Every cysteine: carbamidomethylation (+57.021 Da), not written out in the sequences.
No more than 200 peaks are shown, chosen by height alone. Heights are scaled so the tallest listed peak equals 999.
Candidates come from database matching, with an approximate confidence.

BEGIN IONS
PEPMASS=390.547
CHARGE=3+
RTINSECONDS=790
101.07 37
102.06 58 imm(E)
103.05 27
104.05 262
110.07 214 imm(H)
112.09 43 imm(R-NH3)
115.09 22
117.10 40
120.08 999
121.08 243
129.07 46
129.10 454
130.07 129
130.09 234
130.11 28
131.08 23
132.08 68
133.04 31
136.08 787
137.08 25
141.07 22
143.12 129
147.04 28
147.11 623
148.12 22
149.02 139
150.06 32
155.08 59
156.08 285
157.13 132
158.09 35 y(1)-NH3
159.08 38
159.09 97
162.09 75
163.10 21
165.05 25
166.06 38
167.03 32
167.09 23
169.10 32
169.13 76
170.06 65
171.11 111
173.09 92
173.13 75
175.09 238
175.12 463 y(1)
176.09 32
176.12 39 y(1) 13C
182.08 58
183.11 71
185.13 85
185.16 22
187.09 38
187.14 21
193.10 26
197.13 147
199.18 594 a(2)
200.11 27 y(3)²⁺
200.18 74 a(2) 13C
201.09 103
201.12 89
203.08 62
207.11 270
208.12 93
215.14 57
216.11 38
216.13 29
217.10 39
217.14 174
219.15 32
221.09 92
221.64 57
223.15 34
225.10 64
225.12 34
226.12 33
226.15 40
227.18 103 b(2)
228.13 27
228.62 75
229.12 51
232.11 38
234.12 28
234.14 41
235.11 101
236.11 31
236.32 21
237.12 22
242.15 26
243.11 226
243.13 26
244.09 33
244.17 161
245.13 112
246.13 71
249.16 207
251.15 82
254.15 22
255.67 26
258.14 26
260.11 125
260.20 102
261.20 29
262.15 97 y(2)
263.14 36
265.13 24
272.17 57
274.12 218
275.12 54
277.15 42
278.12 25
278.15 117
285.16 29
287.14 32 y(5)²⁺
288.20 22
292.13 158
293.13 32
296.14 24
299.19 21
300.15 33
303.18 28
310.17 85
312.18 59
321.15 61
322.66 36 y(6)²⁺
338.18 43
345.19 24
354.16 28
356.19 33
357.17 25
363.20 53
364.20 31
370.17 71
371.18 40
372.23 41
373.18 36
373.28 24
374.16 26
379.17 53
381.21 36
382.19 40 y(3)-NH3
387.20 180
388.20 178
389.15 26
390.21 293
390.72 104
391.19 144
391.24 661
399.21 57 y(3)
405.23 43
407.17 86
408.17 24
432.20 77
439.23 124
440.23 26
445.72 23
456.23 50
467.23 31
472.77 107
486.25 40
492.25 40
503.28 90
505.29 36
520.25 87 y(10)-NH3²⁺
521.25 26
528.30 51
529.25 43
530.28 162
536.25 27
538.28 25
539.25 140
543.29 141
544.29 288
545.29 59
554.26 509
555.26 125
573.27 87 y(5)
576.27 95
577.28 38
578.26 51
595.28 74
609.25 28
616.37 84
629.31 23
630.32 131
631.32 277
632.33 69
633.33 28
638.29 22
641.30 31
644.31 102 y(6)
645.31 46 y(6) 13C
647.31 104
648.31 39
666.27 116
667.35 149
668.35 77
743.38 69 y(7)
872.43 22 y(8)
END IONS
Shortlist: {"LLAEVASSHSR": "90%"}
Modified residues: none
Explained intensity: 12%
Backbone bonds with an ion: 8 of 10
Neutral mass: 1168.619 Da
Stretches of unproven order: none

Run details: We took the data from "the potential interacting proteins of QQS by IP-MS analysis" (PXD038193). The origin of the sample is Arabidopsis thaliana. The sample: material: anthers; time: flower stage 12-15; genotype: QQS overexpression (35S:QQS-Flag); extract: anti-FLAG immunoprecipitation. Digestion: trypsin. These are HCD spectra acquired on LTQ.